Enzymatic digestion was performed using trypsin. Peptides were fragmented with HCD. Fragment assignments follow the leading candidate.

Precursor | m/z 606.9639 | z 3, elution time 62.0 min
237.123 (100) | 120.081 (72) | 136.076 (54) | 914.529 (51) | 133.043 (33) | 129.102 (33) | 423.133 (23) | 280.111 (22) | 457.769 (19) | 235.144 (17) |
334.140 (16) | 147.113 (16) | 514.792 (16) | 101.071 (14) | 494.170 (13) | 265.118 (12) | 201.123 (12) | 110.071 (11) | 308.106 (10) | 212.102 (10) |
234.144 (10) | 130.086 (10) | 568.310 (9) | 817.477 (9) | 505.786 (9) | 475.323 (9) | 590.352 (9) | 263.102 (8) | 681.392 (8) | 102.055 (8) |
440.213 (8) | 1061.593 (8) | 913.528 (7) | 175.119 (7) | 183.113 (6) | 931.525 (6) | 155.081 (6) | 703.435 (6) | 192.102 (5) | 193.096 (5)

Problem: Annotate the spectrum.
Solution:
147.113,y1
234.144,y2
475.323,y4
590.352,y5
703.435,y6
817.477,y7
914.529,y8
457.769,y8²⁺
1061.593,y9
265.118,b2
129.102,y1-H2O
130.086,y1-NH3
237.123,a2
183.113,IS-H2O internal
201.123,IS internal
212.102,PN internal
263.102,FD internal
280.111,C(cam)F-CO internal
308.106,C(cam)F internal
334.140,FDA internal
423.133,C(cam)FD internal
440.213,PNID internal
494.170,C(cam)FDA internal
568.310,PNIDK internal
681.392,PNIDKI internal
120.081,imm F
133.043,imm C(cam)
136.076,imm Y

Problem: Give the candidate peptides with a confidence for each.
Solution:
1) TYC(cam)FDAFPNIDKISK (very strong, 99%)

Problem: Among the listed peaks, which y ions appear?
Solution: y1, y2, y4, y5, y6, y7, y8 and y9.

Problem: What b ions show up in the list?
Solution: b2.